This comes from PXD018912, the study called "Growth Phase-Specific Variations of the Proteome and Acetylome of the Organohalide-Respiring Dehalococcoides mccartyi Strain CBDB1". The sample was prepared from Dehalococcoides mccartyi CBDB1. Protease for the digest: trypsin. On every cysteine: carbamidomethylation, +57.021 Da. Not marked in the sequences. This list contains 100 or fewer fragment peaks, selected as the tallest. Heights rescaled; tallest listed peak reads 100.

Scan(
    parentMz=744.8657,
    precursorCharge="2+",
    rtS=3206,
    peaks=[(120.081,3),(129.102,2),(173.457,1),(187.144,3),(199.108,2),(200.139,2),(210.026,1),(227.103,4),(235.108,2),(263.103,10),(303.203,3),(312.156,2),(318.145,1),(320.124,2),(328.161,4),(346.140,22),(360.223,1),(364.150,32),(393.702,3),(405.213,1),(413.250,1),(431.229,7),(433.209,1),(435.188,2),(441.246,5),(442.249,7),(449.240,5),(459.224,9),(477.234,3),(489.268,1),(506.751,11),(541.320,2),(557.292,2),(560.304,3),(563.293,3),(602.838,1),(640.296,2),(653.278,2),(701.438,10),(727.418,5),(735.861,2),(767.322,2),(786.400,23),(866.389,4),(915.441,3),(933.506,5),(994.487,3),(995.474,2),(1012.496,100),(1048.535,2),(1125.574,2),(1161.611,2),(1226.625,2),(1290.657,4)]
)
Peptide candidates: {"FDTLPEPEAENVK": "99%"}
PTMs: none | Error: +1.6 ppm | Matched intensity: 75% | Backbone bonds with an ion: 8 of 12 | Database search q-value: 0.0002 | Source protein: Uncharacterized protein (cbdbA410, A0A916NUC1) | Species: Dehalococcoides mccartyi | Order not shown by the fragments: F1-D2, P7-E8, N11-K13
Interpreted peaks: 120.081 is immonium F, 129.102 is y1-H2O, 199.108 is int PE-CO, 227.103 is int PE, 235.108 is a2, 263.103 is b2, 346.140 is b3-H2O, 360.223 is y3, 364.150 is b3, 393.702 is y7²⁺, 449.240 is a4, 459.224 is b4-H2O, 477.234 is b4, 489.268 is y4, 506.751 is y9²⁺, 560.304 is y5, 563.293 is y10²⁺, 640.296 is int PEAENV, 653.278 is int PEPEAE, 735.861 is prec-H2O²⁺, 786.400 is y7, 915.441 is y8, 994.487 is y9-H2O, 995.474 is y9-NH3, 1012.496 is y9, 1125.574 is y10, 1226.625 is y11
Probably mixed in: AKEIDPYNVIAEK, 2+, precursor 745.40. Ions: 200.139 is b2, 557.292 is b5, 933.506 is y8, 1048.535 is y9, 1161.611 is y10, 1290.657 is y11